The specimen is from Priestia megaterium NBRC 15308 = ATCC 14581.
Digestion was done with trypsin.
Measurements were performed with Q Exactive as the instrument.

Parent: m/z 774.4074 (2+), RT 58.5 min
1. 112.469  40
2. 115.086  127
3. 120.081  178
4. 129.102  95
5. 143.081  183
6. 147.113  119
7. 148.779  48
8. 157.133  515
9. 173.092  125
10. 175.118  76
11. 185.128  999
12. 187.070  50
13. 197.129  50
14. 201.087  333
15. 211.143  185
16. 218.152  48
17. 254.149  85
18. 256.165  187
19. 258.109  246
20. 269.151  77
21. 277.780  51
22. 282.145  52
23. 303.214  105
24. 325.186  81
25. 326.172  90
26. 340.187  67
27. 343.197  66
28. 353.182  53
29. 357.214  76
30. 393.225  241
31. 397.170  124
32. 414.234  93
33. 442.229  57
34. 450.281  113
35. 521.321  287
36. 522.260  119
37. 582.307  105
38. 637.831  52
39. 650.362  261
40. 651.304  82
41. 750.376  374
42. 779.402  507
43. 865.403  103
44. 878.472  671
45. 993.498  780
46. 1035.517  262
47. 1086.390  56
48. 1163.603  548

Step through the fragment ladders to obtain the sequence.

The neutral mass of the precursor (m/z 774.4074, 2+) is 1546.800 Da.

For the y series, read from the C-terminus and start from water plus a proton (19.018):
y1 147.113: +128.095 = K
y2 303.214: +156.101 = R
y3 450.281: +147.067 = F
y4 521.321: +71.040 = A
y5 650.362: +129.041 = E
y6 779.402: +129.040 = E
y7 878.472: +99.070 = V
y8 993.498: +115.026 = D
y10 1163.603: +170.105 = maybe A + V, or G + L/I; order not shown
Spacing between the final y ion and MH+: 384.20 = an unread stretch

The b ladder begins at 1.007 (a proton) and is read from the N-terminus:
b2 185.128: +184.121 = maybe A + L/I; order not shown
b3 256.165: +71.037 = A
b(n) 442.229: +186.064 = maybe W, or A + D, or E + G; order not shown

b 256.165 plus y 1163.603 differs from the neutral mass plus two protons by 129.05 = E
b 442.229 plus y 1163.603 differs from the neutral mass plus two protons by 57.02 = G
b 442.229 plus y 993.498 differs from the neutral mass plus two protons by 113.09 = L/I

What the steps support is {184.121}AEGLDVEEAFRK; they leave the rest open. Leu and Ile weigh the same, so both are written L.

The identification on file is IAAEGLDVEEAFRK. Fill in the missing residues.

184.121: IA, 184.121 by calculation
Total: 1546.799 Da calculated, 1546.800 Da from the precursor.

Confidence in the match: 0.99
Assignments:
115.086	int. AA-CO
120.081	F immonium
129.102	y1-H2O
143.081	int. AA
147.113	y1
157.133	a2
173.092	int. AE-CO
185.128	b2
187.070	int. EG
201.087	int. AE
256.165	b3
258.109	int. AEG
303.214	y2
414.234	a5
442.229	b5
450.281	y3
521.321	y4
582.307	y10^2
650.362	y5
779.402	y6
878.472	y7
993.498	y8
1163.603	y10